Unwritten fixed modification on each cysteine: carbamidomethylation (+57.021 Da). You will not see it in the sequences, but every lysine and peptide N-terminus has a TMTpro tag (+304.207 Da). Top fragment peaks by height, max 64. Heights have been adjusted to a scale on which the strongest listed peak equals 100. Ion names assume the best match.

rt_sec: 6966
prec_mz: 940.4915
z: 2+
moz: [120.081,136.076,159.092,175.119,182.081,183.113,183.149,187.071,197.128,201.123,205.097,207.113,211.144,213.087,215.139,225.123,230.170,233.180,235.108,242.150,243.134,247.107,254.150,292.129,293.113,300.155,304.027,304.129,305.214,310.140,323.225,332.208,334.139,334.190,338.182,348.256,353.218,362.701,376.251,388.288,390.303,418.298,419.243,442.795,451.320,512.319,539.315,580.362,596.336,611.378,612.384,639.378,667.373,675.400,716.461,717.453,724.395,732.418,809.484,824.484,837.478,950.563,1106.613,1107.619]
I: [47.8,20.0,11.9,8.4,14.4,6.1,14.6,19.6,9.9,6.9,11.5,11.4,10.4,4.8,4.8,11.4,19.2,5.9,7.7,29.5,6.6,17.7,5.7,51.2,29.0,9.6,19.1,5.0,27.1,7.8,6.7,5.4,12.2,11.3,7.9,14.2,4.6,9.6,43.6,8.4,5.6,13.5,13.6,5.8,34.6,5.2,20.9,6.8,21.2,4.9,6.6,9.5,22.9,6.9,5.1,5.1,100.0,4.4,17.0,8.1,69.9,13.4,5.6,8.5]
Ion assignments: 182.081 is y1 | 310.140 is y2 | 376.251 is b1 | 539.315 is b2 | 596.336 is b3 | 667.373 is b4 | 724.395 is b5 | 837.478 is b6 | 950.563 is b7 | 292.129 is y2-H2O | 293.113 is y2-NH3 | 1106.613 is b9-H2O | 348.256 is a1 | 639.378 is a4 | 809.484 is a6 | 183.113 is internal LS-H2O | 187.071 is internal GE | 201.123 is internal LS | 205.097 is internal FG | 207.113 is internal SF-CO | 215.139 is internal EL-CO | 225.123 is internal EL-H2O | 235.108 is internal SF | 242.150 is internal LQ | 243.134 is internal EL | 300.155 is internal GEL | 334.139 is internal FGE | 120.081 is F immonium | 136.076 is Y immonium | 305.214 is tag ion
Best hit: AYGAGLLSSFGELQY
Confidence: 99%
Modifications: only the fixed ones | Share of listed intensity explained: 68% | Backbone bonds with an ion: 9 of 14 | Neutral mass: 1878.968 Da | Termini: one end was not made by the enzyme

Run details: Species of origin: Rattus norvegicus. Recorded for this sample: strain: Wistar (RjHan:WI), male; material: liver; fraction: 1. Proteolysis: trypsin. Setup: Q Exactive HF, HCD.